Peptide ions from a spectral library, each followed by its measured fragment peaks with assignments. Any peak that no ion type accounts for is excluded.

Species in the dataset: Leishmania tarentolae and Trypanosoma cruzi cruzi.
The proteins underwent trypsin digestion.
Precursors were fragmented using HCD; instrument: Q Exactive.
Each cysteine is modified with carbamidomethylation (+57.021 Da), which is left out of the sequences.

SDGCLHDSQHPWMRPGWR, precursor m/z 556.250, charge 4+
159.09	20	imm(W)
175.07	100	a2
175.12	52	y1
203.07	94	b2
242.08	13	b3-H2O
260.09	14	b3
333.09	26	internal-DGC
420.12	14	b4
494.75	10	y7²⁺
515.27	45	y4
543.28	100	y8²⁺
611.81	19	y9²⁺
670.26	11	b6
673.98	10	y16³⁺
719.35	27	y11²⁺
776.86	34	y12²⁺
845.40	14	y13²⁺
982.37	22	b9-H2O
1000.38	34	b9
1137.43	10	b10
Certainty: 99%

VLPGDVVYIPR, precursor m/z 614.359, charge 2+
86.10	64	imm(L/I)
88.04	4	imm(D)
112.09	3	imm(R-NH3)
127.09	11	internal-PG-CO
136.08	14	imm(Y)
155.08	35	internal-PG
158.09	2	y1-NH3
175.12	14	y1
185.16	90	a2
187.11	3	internal-DV-CO
211.14	2	internal-LP
213.16	30	b2
215.10	2	internal-DV
255.14	13	y2-NH3
270.11	100	internal-PGD
272.17	39	y2
362.21	2	internal-VVY
369.18	70	internal-PGDV
385.26	20	y3
422.24	2	y7-H2O²⁺
468.24	24	internal-PGDVV
508.28	43	y9²⁺
548.32	87	y4
631.31	8	internal-PGDVVY
647.39	95	y5
746.46	43	y6
861.48	29	y7
900.50	2	y8-H2O
918.50	78	y8
1015.56	92	y9
Certainty: 99%

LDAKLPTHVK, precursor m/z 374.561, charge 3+
84.08	19	imm(K-NH3)
86.10	100	imm(L/I)
88.04	2	imm(D)
110.07	12	imm(H)
129.10	59	y1-H2O
130.09	4	y1-NH3
147.11	7	y1
159.08	4	internal-DA-CO
187.07	2	internal-DA
200.14	8	internal-AK
201.12	12	a2
209.14	2	internal-HV-CO
229.12	6	b2
237.13	3	internal-HV
246.18	4	y2
313.22	3	internal-AKL
315.17	3	internal-DAK
336.17	4	internal-PTH
383.24	4	y3
400.25	1	a4
410.24	4	b4-H2O
428.25	6	b4
435.23	4	internal-PTHV
449.25	1	internal-LPTH
484.28	2	y4
563.33	3	y5-H2O
581.34	24	y5
676.41	1	y6-H2O
694.43	9	y6
Certainty: 99%